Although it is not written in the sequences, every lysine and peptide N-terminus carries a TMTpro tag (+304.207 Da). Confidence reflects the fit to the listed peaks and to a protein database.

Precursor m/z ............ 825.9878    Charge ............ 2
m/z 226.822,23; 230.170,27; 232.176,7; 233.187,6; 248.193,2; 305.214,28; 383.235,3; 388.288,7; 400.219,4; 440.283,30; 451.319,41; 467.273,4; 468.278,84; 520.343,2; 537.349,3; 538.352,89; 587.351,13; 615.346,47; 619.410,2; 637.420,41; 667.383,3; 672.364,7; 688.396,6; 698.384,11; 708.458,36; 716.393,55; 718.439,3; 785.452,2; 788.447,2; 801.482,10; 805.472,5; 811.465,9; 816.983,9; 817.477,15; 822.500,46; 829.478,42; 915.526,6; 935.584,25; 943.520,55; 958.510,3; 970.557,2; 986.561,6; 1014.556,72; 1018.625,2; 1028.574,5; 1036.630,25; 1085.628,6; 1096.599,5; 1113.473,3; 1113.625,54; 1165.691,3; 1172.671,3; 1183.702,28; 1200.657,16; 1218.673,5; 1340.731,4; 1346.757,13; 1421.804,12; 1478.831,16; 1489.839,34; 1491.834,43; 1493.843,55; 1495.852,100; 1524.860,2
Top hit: YFTLNAVSK
Probability: 99%
Competing matches: none
Mods: only the fixed ones
Chemical formula: C65[13C]14H125N13[15N]4O20
Error: -1.7 ppm
Cleavages seen: 8 of 8
Residues whose order the peaks leave open: none
Peak assignments:
m/z 226.822,23 "?"; 230.170,27 "?"; 232.176,7 "?"; 233.187,6 "?"; 248.193,2 "?"; 305.214,28 "tag ion"; 383.235,3 "?"; 388.288,7 "?"; 400.219,4 "internal TLNA"; 440.283,30 "a1"; 451.319,41 "y1"; 467.273,4 "?"; 468.278,84 "b1"; 520.343,2 "y2-18"; 537.349,3 "?"; 538.352,89 "y2"; 587.351,13 "a2"; 615.346,47 "b2"; 619.410,2 "y3-18"; 637.420,41 "y3"; 667.383,3 "?"; 672.364,7 "?"; 688.396,6 "a3"; 698.384,11 "b3-18"; 708.458,36 "y4"; 716.393,55 "b3"; 718.439,3 "?"; 785.452,2 "?"; 788.447,2 "?"; 801.482,10 "a4"; 805.472,5 "y5-17"; 811.465,9 "b4-18"; 816.983,9 "p-18^2"; 817.477,15 "p-17^2"; 822.500,46 "y5"; 829.478,42 "b4"; 915.526,6 "a5"; 935.584,25 "y6"; 943.520,55 "b5"; 958.510,3 "?"; 970.557,2 "?"; 986.561,6 "a6"; 1014.556,72 "b6"; 1018.625,2 "y7-18"; 1028.574,5 "?"; 1036.630,25 "y7"; 1085.628,6 "a7"; 1096.599,5 "b7-17"; 1113.473,3 "?"; 1113.625,54 "b7"; 1165.691,3 "y8-18"; 1172.671,3 "a8"; 1183.702,28 "y8"; 1200.657,16 "b8"; 1218.673,5 "?"; 1340.731,4 "?"; 1346.757,13 "?"; 1421.804,12 "?"; 1478.831,16 "?"; 1489.839,34 "?"; 1491.834,43 "?"; 1493.843,55 "?"; 1495.852,100 "?"; 1524.860,2 "?"

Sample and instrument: Digested with trypsin. Instrument of acquisition: Orbitrap Fusion Lumos.